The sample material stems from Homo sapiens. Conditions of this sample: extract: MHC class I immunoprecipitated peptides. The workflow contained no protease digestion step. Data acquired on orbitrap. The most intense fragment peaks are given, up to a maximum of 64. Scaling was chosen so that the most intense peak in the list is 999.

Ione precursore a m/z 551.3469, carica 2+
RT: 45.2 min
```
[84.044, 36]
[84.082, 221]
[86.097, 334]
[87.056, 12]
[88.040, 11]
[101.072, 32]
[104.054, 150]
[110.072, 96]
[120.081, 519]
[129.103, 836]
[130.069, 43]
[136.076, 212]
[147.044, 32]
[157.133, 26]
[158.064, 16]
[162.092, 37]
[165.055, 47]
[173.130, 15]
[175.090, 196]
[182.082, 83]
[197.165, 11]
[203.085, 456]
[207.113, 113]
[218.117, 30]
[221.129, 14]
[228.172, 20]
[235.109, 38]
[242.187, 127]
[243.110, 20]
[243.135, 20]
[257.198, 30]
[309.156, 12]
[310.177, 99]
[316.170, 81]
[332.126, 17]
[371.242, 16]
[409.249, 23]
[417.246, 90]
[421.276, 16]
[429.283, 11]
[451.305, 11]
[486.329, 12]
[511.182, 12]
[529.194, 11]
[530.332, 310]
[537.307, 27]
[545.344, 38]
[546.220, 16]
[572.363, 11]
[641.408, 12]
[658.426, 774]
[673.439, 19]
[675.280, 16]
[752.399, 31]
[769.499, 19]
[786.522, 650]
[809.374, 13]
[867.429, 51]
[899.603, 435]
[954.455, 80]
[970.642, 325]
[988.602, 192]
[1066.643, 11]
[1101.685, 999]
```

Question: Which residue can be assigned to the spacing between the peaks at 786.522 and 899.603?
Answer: The step is 113.081; leucine or isoleucine (L/I) has residue mass 113.084 and matches it.

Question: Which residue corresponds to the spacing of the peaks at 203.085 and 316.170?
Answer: The gap comes to 113.085. The residue that fits is leucine or isoleucine (L/I), residue mass 113.084.

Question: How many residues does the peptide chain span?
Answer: The peptide has 9 residues.

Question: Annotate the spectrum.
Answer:
mz,ion
417.246,y3
530.332,y4
658.426,y5
786.522,y6
899.603,y7
970.642,y8
203.085,b2
316.170,b3
572.363,b5
421.276,b7++
243.135,y2-H2O
769.499,y6-NH3
175.090,a2
1101.685,precursor
242.187,LK internal
257.198,KK internal
84.044,E-H2O immonium
84.082,K-NH3 immonium
86.097,L/I immonium
104.054,M immonium

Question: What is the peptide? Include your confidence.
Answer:
  MALKKIREL | 0.99
Another precursor seems to contribute: FSDTNGAVKY/2 at m/z 551.27, with y1 182.082, b2 235.109, y2 310.177, y3 409.249, y5 537.307, y7 752.399, y8 867.429, y9 954.455